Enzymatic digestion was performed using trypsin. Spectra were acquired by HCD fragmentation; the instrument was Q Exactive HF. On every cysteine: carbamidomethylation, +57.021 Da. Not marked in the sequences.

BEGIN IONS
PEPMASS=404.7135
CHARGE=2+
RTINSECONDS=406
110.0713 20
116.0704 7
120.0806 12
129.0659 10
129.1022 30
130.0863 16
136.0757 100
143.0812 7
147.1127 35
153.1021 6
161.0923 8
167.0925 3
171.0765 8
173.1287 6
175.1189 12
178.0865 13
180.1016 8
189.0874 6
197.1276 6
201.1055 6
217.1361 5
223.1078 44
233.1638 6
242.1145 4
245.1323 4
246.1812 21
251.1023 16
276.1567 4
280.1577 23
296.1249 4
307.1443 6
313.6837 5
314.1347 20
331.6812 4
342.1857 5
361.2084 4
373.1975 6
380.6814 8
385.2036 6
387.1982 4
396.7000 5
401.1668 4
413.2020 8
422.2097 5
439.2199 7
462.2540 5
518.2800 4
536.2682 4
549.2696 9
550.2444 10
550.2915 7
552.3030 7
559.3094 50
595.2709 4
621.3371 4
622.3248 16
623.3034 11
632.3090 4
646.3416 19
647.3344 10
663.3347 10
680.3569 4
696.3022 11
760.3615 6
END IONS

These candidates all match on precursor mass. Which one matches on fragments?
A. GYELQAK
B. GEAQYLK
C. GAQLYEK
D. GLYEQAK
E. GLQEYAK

Candidate C: GAQLYEK.

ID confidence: highly likely
Assignments: 129.07: b2; 129.10: y1-H2O; 130.09: y1-NH3; 136.08: imm(Y); 147.11: y1; 276.16: y2; 331.68: y5-H2O^2+; 439.22: y3; 552.30: y4; 663.33: y5-NH3; 680.36: y5